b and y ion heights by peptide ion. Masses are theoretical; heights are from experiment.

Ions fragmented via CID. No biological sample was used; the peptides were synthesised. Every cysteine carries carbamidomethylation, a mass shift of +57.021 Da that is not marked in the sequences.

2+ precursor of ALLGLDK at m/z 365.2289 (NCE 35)
545.329 | 100 y5
185.128 | 36 b2
432.245 | 23 y4
298.213 | 9 b3
273.168 | 3 y5^2
375.224 | 2 y3
658.413 | 2 y6
329.710 | 1 y6^2
583.345 | 1 b6
355.234 | 1 b4
262.140 | 1 y2
468.318 | 1 b5
147.113 | 1 y1

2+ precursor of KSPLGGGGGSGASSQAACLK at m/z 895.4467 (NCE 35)
787.883 | 100 y18^2
831.399 | 44 y19^2
1364.622 | 16 y16
864.424 | 12 y8
992.483 | 10 y10
822.394 | 9 b19^2
1307.601 | 8 y15
420.228 | 8 y3
562.302 | 8 y5
1370.666 | 7 b17
1250.579 | 7 y14
777.392 | 7 y7
491.265 | 7 y4
1193.558 | 6 y13
1136.536 | 6 y12
682.815 | 5 y16^2
1079.515 | 5 y11
1299.629 | 5 b16
739.357 | 4 y17^2
1228.592 | 4 b15
798.410 | 4 b10
1574.759 | 4 y18
711.378 | 4 b9
935.461 | 4 y9
926.469 | 4 b12
1013.501 | 3 b13
1100.533 | 3 b14
1530.697 | 3 b18
855.432 | 2 b11
654.304 | 2 y15^2
654.357 | 2 b8
690.360 | 2 y6
483.293 | 2 b5
765.852 | 2 b18^2
1643.781 | 2 b19
685.837 | 2 b17^2
1477.706 | 2 y17
597.283 | 2 y13^2
597.336 | 2 b7
650.318 | 2 b16^2
426.271 | 1 b4
540.261 | 1 y11^2
540.314 | 1 b6
1661.791 | 1 y19
260.197 | 1 y2
614.799 | 1 b15^2
550.770 | 1 b14^2
507.254 | 1 b13^2
428.220 | 1 b11^2
399.709 | 1 b10^2
313.187 | 1 b3

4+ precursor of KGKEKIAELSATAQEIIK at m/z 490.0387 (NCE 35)
604.347 | 100 b17^3
437.256 | 76 y8^2
630.382 | 46 y5
628.864 | 36 b12^2
566.653 | 35 b16^3
578.340 | 31 b11^2
419.578 | 30 b12^3
502.324 | 24 y4
401.737 | 24 y7^2
542.822 | 22 b10^2
442.764 | 19 b8^2
443.258 | 19 b13^3
443.261 | 19 b4
701.419 | 18 y6
528.958 | 17 b15^3
849.475 | 15 b16^2
385.896 | 12 b11^3
664.383 | 12 b13^2
792.933 | 9 b15^2
802.467 | 9 y7
373.281 | 8 y3
351.213 | 8 y6^2
260.197 | 7 y2
499.306 | 5 b9^2
315.695 | 5 y5^2
147.113 | 4 y1
362.217 | 4 b10^3
684.440 | 4 b6
571.356 | 3 b5
610.351 | 3 y17^3
342.724 | 3 b6^2
286.182 | 3 b5^2
728.412 | 2 b14^2
548.645 | 2 y15^3
591.344 | 2 y16^3
873.504 | 1 y8
378.242 | 1 b7^2
537.314 | 1 y10^2
314.219 | 1 b3
505.631 | 1 y14^3
637.354 | 1 y12^2
251.665 | 1 y4^2
187.144 | 1 y3^2
148.425 | 1 b4^3
755.477 | 1 b7
186.124 | 1 b2
757.943 | 1 y14^2
693.896 | 1 y13^2
822.464 | 1 y15^2
222.134 | 1 b4^2
884.520 | 1 b8
960.536 | 1 y9
886.512 | 1 y16^2
997.604 | 1 b9
1084.636 | 1 b10
191.124 | 1 b5^3
915.023 | 1 y17^2
1256.721 | 1 b12

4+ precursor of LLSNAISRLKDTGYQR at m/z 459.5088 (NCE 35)
574.648 | 100 y15^3
568.812 | 59 y9^2
227.175 | 31 b2
507.943 | 10 y13^3
612.328 | 5 y10^2
612.372 | 5 b6
704.389 | 5 y12^2
668.870 | 5 y11^2
434.220 | 5 y7^2
469.928 | 4 y12^3
446.249 | 3 y11^3
438.258 | 3 b12^3
523.262 | 3 y4
624.310 | 2 y5
739.337 | 2 y6
408.555 | 2 y10^3
303.178 | 2 y2
312.659 | 2 y5^2
314.207 | 2 b3
466.241 | 2 y3
761.410 | 2 y13^2
428.250 | 1 b4
428.256 | 1 b8^2
606.359 | 1 b11^2
370.172 | 1 y6^2
499.287 | 1 b5
511.619 | 1 b14^3
379.544 | 1 y9^3
175.119 | 1 y1
766.925 | 1 b14^2
233.624 | 1 y3^2
554.305 | 1 b15^3
366.233 | 1 b10^3
262.135 | 1 y4^2
699.404 | 1 b7
855.505 | 1 b8
867.432 | 1 y7
968.589 | 1 b9
152.092 | 1 y2^2
861.468 | 1 y15^2

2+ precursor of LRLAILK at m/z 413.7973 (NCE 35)
680.482 | 100 b6
567.398 | 55 b5
147.113 | 20 y1
260.197 | 13 y2
454.314 | 6 b4
557.402 | 6 y5
270.192 | 5 b2
373.281 | 2 y3
357.255 | 2 y6^2
383.277 | 1 b3
284.202 | 1 b5^2
444.318 | 1 y4
340.745 | 1 b6^2
713.503 | 1 y6
279.205 | 1 y5^2

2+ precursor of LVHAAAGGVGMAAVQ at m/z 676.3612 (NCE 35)
553.792 | 100 b13^2
603.327 | 96 b14^2
1205.646 | 83 b14
1106.578 | 55 b13
776.441 | 31 b9
1035.540 | 26 b12
576.281 | 23 y6
964.503 | 22 b11
620.352 | 16 b7
563.330 | 16 b6
246.145 | 15 y2
789.392 | 12 y9
492.293 | 10 b5
732.371 | 10 y8
519.260 | 10 y5
518.274 | 9 b12^2
388.219 | 8 y4
833.463 | 6 b10
860.429 | 6 y10
317.182 | 4 y3
482.755 | 4 b11^2
931.467 | 3 y11
1139.563 | 2 y13
570.285 | 2 y13^2
350.219 | 2 b3
421.256 | 2 b4
417.235 | 2 b10^2
1002.504 | 1 y12
213.160 | 1 b2
339.190 | 1 b8^2
677.373 | 1 b8

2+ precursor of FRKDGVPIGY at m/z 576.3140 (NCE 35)
703.389 | 100 b6
449.239 | 62 y4
457.266 | 60 b8^2
485.777 | 32 b9^2
547.299 | 13 b4
400.724 | 7 b7^2
913.525 | 7 b8
970.547 | 6 b9
182.081 | 5 y1
548.308 | 4 y5
239.103 | 4 y2
800.441 | 3 b7
352.187 | 3 y3
352.198 | 3 b6^2
432.272 | 3 b3
604.320 | 3 b5
848.451 | 2 y8
304.177 | 2 b2
605.329 | 2 y6
502.780 | 1 y9^2
720.356 | 1 y7
1004.552 | 1 y9

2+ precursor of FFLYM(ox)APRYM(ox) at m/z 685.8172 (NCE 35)
582.270 | 100 y4
653.308 | 73 y5
963.406 | 58 y7
800.343 | 50 y6
789.364 | 50 b6
538.749 | 49 y8^2
1076.490 | 35 y8
295.144 | 33 b2
718.327 | 25 b5
408.228 | 22 b3
571.292 | 11 b4
1042.518 | 8 b8
485.218 | 7 y3
482.207 | 7 y7^2
612.283 | 7 y9^2
1205.581 | 5 b9
329.117 | 4 y2
886.417 | 4 b7
603.294 | 3 b9^2
400.675 | 2 y6^2

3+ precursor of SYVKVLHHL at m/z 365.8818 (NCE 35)
423.271 | 100 y7^2
504.803 | 17 y8^2
251.103 | 13 b2
618.372 | 7 y5
482.772 | 7 b8^2
406.220 | 6 y3
373.737 | 5 y6^2
414.242 | 4 b7^2
519.304 | 3 y4
269.161 | 2 y2
577.334 | 2 b5
309.690 | 2 y5^2
136.078 | 2 imm Y
260.156 | 1 y4^2
132.102 | 1 y1
350.171 | 1 b3
478.266 | 1 b4
345.713 | 1 b6^2
827.477 | 1 b7
289.171 | 1 b5^2
203.614 | 1 y3^2
746.467 | 1 y6
690.419 | 1 b6
239.637 | 1 b4^2
845.536 | 1 y7
135.084 | 1 y2^2

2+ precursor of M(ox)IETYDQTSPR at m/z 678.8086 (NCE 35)
1096.491 | 100 y9
967.448 | 97 y8
703.337 | 65 y6
866.400 | 53 y7
390.169 | 38 b3
359.204 | 36 y3
460.251 | 30 y4
272.172 | 29 y2
261.127 | 29 b2
491.217 | 18 b4
998.414 | 18 b8
1085.446 | 13 b9
897.366 | 12 b7
588.310 | 10 y5
654.280 | 9 b5
769.307 | 8 b6
1209.575 | 3 y10
605.291 | 2 y10^2
548.749 | 2 y9^2
484.228 | 1 y8^2
1182.498 | 1 b10
433.704 | 1 y7^2

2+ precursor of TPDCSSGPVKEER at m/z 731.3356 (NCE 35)
574.772 | 100 y10^2
632.285 | 55 y11^2
304.162 | 33 y2
901.372 | 32 b9
901.474 | 32 y8
814.442 | 25 y7
680.812 | 22 y12^2
988.506 | 21 y9
561.197 | 21 b5
561.299 | 21 y4
1158.510 | 18 b11
757.420 | 17 y6
433.204 | 14 y3
1148.536 | 13 y10
1287.552 | 9 b12
1263.563 | 7 y11
1029.467 | 5 b10
474.165 | 5 b4
314.135 | 5 b3
660.367 | 3 y5
648.229 | 3 b6
451.241 | 3 y8^2
644.280 | 2 b12^2
515.237 | 2 b10^2
407.725 | 2 y7^2
494.757 | 2 y9^2
802.304 | 1 b8
379.214 | 1 y6^2
1360.616 | 1 y12

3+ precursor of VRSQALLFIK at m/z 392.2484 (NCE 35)
520.349 | 100 y4
328.198 | 86 b6^2
407.265 | 36 y3
384.740 | 31 b7^2
542.305 | 22 b5
633.433 | 18 y5
260.197 | 17 y2
260.678 | 17 y4^2
271.656 | 13 b5^2
352.739 | 12 y6^2
317.220 | 12 y5^2
655.389 | 9 b6
704.471 | 9 y6
471.267 | 7 b4
236.137 | 7 b4^2
514.816 | 6 b9^2
458.274 | 5 b8^2
256.177 | 4 b2
147.113 | 2 y1
460.284 | 2 y8^2
204.136 | 2 y3^2
538.335 | 1 y9^2
343.209 | 1 b3
915.541 | 1 b8
768.473 | 1 b7
172.108 | 1 b3^2
832.529 | 1 y7

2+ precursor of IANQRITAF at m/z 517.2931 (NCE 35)
434.754 | 100 b8^2
797.463 | 86 b7
425.233 | 71 y7^2
696.415 | 59 b6
849.458 | 56 y7
868.500 | 49 b8
237.123 | 42 y2
166.086 | 34 y1
583.331 | 23 b5
399.235 | 20 b7^2
607.356 | 18 y5
338.171 | 18 y3
451.255 | 16 y4
185.128 | 13 b2
920.495 | 11 y8
735.415 | 9 y6
460.751 | 9 y8^2
427.230 | 5 b4
299.171 | 4 b3
368.211 | 2 y6^2
348.711 | 1 b6^2
292.169 | 1 b5^2

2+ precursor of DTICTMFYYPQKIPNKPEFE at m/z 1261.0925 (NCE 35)
1661.770 | 100 b13
1326.705 | 93 y11
860.415 | 84 y7
1489.769 | 40 y12
1652.832 | 25 y13
1203.579 | 24 y19^2
521.224 | 22 y4
1195.480 | 18 b9
1187.566 | 15 b19^2
973.499 | 15 y8
1799.900 | 14 y14
1114.032 | 14 b18^2
1096.513 | 13 y17^2
1032.417 | 11 b8
1101.594 | 9 y9
649.319 | 8 y5
1016.498 | 6 y16^2
1229.652 | 6 y10
1930.941 | 5 y15
1153.055 | 5 y18^2
1872.866 | 5 b15
869.353 | 4 b7
1049.510 | 4 b17^2
1548.686 | 4 b12
900.454 | 4 y14^2
763.362 | 3 y6
1000.984 | 3 b16^2
965.974 | 3 y15^2
826.920 | 3 y13^2
722.285 | 3 b6
1420.591 | 2 b11
1758.823 | 1 b14
745.388 | 1 y12^2
1292.533 | 1 b10
591.244 | 1 b5
490.197 | 1 b4
663.856 | 1 y11^2
879.915 | 1 b14^2
615.330 | 1 y10^2
424.171 | 1 y3
831.389 | 1 b13^2